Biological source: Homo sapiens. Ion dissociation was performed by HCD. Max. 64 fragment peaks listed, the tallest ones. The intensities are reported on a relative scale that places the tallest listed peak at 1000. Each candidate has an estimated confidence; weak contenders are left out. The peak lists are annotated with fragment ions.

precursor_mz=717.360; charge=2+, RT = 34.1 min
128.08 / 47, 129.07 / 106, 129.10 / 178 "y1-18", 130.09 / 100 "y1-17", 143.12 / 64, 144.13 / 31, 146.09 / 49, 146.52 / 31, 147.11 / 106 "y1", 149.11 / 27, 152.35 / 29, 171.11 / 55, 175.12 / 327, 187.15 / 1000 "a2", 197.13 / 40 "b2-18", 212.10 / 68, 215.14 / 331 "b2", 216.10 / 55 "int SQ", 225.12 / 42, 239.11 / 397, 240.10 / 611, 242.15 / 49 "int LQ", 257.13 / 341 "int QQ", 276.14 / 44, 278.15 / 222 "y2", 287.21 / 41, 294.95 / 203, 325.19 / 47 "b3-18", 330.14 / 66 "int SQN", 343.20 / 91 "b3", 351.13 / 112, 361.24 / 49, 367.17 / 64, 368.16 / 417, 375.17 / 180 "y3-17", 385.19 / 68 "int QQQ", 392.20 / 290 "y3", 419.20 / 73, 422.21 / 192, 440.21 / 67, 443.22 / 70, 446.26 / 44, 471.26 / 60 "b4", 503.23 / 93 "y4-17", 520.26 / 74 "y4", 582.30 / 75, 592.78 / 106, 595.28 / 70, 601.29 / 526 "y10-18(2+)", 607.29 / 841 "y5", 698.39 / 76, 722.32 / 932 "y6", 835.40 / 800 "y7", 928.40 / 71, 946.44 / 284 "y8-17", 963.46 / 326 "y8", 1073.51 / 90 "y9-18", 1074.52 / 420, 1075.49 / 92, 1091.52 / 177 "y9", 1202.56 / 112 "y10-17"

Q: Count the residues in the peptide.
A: Its length is 12 residues.

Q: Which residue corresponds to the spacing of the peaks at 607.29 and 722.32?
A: The interval measures 115.03 and matches aspartate (D), residue mass 115.03.

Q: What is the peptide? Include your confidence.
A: TLQQQLDSQNMK - high

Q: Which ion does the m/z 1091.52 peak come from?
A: Ion: y9. m/z: 1091.52. Corresponds to the last 9 residues (QQLDSQNMK), charge 1+.